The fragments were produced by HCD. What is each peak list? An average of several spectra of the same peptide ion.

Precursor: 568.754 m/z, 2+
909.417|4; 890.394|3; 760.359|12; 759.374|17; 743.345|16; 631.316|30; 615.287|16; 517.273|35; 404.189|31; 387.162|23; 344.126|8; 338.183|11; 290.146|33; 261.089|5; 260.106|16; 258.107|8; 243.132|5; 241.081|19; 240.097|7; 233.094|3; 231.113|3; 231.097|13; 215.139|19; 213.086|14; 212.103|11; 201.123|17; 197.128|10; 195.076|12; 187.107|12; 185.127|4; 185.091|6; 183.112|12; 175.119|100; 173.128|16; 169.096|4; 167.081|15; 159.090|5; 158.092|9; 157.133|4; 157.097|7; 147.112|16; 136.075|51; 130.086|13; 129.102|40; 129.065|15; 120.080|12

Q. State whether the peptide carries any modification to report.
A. Yes. On the peptide: oxidation on M3.

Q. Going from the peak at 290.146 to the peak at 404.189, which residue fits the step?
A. Here the gap is 114.043, a match for asparagine (N) with its residue mass of 114.043.

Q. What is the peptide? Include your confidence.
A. ETM(ox)QNLNDR [0.99]

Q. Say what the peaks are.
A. [(175.119, "y1 +R"), (290.146, "y2 +D"), (404.189, "y3 +N"), (517.273, "y4 +L"), (631.316, "y5 +N"), (759.374, "y6 +Q"), (231.097, "b2 +ET"), (158.092, "y1-NH3"), (387.162, "y3-NH3"), (213.086, "b2-H2O")]